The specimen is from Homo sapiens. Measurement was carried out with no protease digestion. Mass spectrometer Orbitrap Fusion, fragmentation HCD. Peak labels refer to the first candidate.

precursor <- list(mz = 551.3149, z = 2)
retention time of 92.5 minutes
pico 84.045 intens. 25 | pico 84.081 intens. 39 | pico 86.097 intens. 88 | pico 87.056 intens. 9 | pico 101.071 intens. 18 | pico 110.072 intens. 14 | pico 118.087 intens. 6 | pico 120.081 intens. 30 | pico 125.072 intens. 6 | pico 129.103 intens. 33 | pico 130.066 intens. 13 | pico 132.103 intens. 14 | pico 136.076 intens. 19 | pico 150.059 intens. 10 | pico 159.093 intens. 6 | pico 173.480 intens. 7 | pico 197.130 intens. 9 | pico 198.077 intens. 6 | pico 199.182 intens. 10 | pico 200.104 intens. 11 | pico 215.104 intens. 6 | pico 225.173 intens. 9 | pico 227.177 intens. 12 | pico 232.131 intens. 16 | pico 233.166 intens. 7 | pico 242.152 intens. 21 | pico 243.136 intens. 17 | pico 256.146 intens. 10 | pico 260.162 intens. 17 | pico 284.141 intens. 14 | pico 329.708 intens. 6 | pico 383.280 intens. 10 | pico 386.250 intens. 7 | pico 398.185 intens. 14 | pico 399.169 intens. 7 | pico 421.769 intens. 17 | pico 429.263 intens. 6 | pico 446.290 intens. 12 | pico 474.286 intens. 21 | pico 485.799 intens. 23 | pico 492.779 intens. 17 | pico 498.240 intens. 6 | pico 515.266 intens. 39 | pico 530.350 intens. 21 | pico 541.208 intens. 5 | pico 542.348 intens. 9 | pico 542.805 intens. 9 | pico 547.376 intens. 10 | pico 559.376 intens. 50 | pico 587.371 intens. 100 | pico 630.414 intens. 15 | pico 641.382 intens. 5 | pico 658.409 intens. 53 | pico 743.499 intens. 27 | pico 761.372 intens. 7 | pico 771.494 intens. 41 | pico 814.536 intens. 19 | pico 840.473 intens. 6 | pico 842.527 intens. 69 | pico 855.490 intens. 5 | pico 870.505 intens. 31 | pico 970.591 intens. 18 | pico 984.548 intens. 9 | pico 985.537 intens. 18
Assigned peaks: 86.097: L/I immonium, 87.056: N immonium, 118.087: y1, 120.081: F immonium, 159.093: W immonium, 215.104: y2-NH3, 232.131: y2, 398.185: int PWN, 446.290: a4, 474.286: b4, 492.779: b8++, 498.240: y4-NH3, 515.266: y4, 542.805: precursor-NH3++, 559.376: a5, 587.371: b5, 870.505: b7, 984.548: b8
Candidate peptides: {"RIGFIPWNV": "very high, 99%"}
Modifications: none; Elemental formula: C54H80N14O11; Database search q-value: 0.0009; Protein's organism: Homo sapiens; Measured neutral mass: 1100.615 Da
Another precursor seems to contribute: RLLFQLAQL [z=2] - 132.103: y1, 260.162: y2, 383.280: b3, 530.350: b4, 658.409: b5, 771.494: b6, 842.527: b7, 970.591: b8